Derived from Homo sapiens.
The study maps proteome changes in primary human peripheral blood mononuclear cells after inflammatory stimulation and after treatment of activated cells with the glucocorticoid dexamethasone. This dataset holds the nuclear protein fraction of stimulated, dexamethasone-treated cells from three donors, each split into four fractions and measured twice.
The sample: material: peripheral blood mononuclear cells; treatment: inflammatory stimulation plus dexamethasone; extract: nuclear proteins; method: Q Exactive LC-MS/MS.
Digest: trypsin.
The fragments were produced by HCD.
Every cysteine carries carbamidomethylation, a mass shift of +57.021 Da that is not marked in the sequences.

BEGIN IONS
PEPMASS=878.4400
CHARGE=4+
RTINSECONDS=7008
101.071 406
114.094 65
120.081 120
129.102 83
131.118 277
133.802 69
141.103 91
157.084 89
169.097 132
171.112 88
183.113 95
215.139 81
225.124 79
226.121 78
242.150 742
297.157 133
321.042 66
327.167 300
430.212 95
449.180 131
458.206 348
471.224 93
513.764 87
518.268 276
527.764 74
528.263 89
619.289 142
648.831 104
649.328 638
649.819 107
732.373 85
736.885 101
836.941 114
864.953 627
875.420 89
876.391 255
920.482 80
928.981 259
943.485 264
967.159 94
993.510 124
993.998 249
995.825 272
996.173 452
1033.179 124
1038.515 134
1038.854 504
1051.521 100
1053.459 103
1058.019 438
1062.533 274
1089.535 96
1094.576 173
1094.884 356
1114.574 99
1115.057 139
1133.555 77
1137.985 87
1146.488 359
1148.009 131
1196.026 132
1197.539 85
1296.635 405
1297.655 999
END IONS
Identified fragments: 518.268 y4; 864.953 y15^2+; 928.981 y16^2+; 993.510 y17^2+; 1058.019 y18^2+; 1114.574 y19^2+; 943.485 y24^3+; 967.159 y25^3+; 996.173 y26^3+; 1038.854 y27^3+; 1062.533 y28^3+; 1094.884 y29^3+; 528.263 b10^2+; 920.482 y16-NH3^2+; 297.157 int. PAQ; 471.224 int. QIDN; 101.071 imm(Q)
Proposed sequence: LDPAQSASREN(+0.98)LLEEQGSIALRQEQIDNQTR
Match confidence: tentative, 55%
Close rivals: LDPAQ(+0.98)SASRENLLEEQGSIALRQEQIDNQTR [doubtful, 25%]
The doubt is over which residue is modified.